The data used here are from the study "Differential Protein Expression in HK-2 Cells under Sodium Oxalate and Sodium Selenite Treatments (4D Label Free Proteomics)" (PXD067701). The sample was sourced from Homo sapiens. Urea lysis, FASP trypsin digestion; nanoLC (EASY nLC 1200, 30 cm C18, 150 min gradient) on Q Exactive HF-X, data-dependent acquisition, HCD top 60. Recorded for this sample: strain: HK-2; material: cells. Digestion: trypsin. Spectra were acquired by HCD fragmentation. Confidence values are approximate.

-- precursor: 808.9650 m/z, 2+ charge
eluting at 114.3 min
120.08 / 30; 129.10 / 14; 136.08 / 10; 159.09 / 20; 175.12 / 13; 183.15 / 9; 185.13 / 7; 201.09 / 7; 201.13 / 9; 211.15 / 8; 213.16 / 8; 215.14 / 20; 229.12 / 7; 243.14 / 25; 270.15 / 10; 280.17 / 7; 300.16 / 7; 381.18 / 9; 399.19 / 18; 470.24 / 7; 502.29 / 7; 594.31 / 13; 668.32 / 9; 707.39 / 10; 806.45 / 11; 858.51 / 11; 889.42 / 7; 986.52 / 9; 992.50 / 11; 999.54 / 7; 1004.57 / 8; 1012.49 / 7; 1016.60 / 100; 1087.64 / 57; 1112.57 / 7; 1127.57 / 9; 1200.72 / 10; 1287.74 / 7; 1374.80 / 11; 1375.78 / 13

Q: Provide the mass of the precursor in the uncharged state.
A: Applying (m/z − 1.00728) × 2 yields 1615.915 Da.

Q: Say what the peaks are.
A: 175.12: y1 +R | 594.31: y5 | 707.39: y6 +I | 1016.60: y9 +PIV | 1087.64: y10 +A | 1200.72: y11 +I | 1374.80: y13 +SS | 243.14: b2 +LE | 215.14: a2 | 183.15: int. PI-CO | 185.13: int. IA | 201.13: int. SI | 211.15: int. PI | 213.16: int. IV | 120.08: imm(F)

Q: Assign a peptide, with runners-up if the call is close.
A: {"LESSIAPIVIFASNR": "high, 99%"}

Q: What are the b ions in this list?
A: b2.

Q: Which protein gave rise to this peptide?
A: RuvB-like 1 (RUVBL1, Q9Y265), residues 319 to 333.